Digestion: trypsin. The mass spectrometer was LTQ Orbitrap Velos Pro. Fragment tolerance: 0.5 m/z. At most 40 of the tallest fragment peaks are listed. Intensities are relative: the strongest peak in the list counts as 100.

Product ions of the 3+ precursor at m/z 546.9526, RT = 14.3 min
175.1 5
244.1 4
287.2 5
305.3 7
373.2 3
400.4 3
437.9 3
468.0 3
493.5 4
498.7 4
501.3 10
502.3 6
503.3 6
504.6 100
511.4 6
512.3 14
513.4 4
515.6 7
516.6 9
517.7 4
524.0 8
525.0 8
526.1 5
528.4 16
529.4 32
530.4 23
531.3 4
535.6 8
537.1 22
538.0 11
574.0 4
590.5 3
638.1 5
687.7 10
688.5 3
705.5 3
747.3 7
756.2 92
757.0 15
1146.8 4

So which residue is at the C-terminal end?
Lysine, symbol K.

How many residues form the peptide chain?
A total of 15 residues.

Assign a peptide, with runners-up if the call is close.
1. KHVKPTNEDSEGGIK (confidence 99%)

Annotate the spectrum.
b8^2 468.0, y14^3 504.6, b9-18^2 or y10-18^2 516.6, y10^2 or b9^2 525.0, y11^2 574.0, y12^2 638.1, y13^2 687.7, y7 705.5, y14^2 756.2

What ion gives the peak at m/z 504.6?
The identity of the m/z 504.6 peak is y14^3: the last 14 residues (HVKPTNEDSEGGIK), charge 3+.